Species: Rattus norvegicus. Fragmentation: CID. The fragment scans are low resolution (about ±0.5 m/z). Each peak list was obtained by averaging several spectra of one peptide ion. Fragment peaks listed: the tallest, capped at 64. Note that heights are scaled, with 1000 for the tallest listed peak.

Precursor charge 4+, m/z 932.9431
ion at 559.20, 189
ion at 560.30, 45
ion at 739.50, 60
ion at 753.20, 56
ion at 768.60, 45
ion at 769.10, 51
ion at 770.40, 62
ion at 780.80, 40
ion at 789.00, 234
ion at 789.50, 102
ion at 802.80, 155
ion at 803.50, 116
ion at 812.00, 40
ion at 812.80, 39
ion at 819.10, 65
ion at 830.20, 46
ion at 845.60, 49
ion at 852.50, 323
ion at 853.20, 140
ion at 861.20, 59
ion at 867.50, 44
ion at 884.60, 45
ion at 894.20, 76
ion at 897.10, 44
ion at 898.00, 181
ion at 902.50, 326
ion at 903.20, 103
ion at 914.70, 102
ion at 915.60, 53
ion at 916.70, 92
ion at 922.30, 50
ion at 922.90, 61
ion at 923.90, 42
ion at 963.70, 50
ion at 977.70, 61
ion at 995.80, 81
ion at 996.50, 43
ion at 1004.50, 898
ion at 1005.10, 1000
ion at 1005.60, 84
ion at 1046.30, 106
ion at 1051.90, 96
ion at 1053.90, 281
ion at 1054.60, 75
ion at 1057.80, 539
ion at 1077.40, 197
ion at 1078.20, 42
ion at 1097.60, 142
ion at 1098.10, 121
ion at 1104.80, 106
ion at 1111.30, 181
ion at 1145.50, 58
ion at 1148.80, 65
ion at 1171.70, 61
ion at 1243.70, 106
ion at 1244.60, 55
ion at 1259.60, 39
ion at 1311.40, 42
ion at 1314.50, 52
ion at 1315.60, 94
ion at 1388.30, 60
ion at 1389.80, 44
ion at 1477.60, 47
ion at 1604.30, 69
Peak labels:
* 1243.70 = y12
* 1477.60 = y14
* 739.50 = y14^2
* 789.00 = y15^2
* 845.60 = y16^2
* 902.50 = y17^2
* 1004.50 = y19^2
* 1053.90 = y20^2
* 1097.60 = y21^2
* 1111.30 = y31^3
* 559.20 = b5
* 1259.60 = b12
* 963.70 = b18^2
* 1077.40 = b20^2
* 995.80 = y19-18^2
* 1057.80 = y10 or y30^3
* 560.30 = b5 M+1
* 1244.60 = y12 M+1
What it could be:
1. ADVLC(cam)PGGC(cam)SLEEFSVFGNIVYASVSSIC(cam)GAAVHR 0.99
PTMs: carbamidomethylation on C5, carbamidomethylation on C9 and carbamidomethylation on C29
Elemental formula: C161H250N44O52S3
Theoretical neutral mass: 3727.7433 Da
Share of listed intensity explained: 44%
Bond coverage: 11 of 34